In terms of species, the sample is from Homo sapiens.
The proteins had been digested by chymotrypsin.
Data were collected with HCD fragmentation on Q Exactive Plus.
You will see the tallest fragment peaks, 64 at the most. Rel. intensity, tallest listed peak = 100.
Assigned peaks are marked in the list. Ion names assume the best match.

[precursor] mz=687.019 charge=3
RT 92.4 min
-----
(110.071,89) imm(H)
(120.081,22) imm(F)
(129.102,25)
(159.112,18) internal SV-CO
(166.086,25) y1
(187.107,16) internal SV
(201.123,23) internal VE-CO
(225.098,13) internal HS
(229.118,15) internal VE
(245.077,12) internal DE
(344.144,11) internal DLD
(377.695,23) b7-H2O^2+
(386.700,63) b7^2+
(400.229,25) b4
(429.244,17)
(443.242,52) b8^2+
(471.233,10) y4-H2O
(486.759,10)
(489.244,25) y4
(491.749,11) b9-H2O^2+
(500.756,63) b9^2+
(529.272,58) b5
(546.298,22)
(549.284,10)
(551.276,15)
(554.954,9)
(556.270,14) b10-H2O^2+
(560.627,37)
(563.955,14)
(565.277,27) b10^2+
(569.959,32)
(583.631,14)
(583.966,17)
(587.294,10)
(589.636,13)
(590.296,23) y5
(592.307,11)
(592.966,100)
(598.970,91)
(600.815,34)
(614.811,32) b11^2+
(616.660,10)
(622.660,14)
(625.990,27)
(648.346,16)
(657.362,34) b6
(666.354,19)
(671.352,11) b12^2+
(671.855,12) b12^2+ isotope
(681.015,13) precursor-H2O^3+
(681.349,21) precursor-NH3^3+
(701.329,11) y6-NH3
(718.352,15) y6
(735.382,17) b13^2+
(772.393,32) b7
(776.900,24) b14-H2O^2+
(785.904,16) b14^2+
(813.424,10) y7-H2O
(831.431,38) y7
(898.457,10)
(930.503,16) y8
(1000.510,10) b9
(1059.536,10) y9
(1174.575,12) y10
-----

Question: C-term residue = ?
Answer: It is phenylalanine (F).

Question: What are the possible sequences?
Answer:
- RSGVEKDLDEVLQTHSVF (99%)

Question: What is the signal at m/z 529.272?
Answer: m/z 529.272 is assigned as b5, that is, the first 5 residues (RSGVE), charge 1+.

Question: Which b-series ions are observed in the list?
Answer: b4, b5, b6, b7, b8, b9, b10, b11, b12, b13 and b14.

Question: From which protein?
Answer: Ribosome maturation protein SBDS (SBDS, Q9Y3A5), residues 40 to 57.